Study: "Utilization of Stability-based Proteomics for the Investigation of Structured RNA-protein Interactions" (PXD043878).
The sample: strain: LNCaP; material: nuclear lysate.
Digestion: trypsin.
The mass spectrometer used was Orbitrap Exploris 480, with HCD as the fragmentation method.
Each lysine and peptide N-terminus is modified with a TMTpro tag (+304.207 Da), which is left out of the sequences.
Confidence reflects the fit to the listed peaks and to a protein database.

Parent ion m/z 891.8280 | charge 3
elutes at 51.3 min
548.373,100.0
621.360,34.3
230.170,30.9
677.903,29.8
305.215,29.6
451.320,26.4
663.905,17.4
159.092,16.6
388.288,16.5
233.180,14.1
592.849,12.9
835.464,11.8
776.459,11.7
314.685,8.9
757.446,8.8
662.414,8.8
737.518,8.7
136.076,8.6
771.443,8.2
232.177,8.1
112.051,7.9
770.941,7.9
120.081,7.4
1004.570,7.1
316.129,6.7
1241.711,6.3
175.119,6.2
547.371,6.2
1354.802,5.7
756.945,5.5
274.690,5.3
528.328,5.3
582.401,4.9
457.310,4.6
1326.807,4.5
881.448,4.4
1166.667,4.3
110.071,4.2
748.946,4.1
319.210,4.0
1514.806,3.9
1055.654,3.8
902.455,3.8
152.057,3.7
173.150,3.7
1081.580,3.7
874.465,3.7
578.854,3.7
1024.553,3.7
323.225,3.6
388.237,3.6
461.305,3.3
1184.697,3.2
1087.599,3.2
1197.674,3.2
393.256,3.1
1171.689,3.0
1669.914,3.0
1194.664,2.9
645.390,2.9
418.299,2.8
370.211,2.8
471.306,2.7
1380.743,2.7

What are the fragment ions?
451.320,y1
548.373,y2
274.690,y2^2+
662.414,y3
776.459,y4
1004.570,y6
737.518,b1
471.306,b3^2+
1055.654,b4
528.328,b4^2+
1184.697,b5
592.849,b5^2+
1241.711,b6
621.360,b6^2+
1354.802,b7
677.903,b7^2+
770.941,b8^2+
1669.914,b9
835.464,b9^2+
645.390,y3-17
874.465,y5-17
1326.807,a7
316.129,internal WE
120.081,Imm-F
159.092,Imm-W
305.215,intact tag
771.443,b8^2+ iso1

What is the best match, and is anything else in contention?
{"KGFNEGLWEIDNNPK": 0.99}

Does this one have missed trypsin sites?
The count is 1, after K1.

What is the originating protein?
PC4 and SFRS1-interacting protein (PSIP1, O75475), residues 75 to 89.

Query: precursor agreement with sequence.
The m/z calculates to 891.8321, so the error is -4.6 ppm.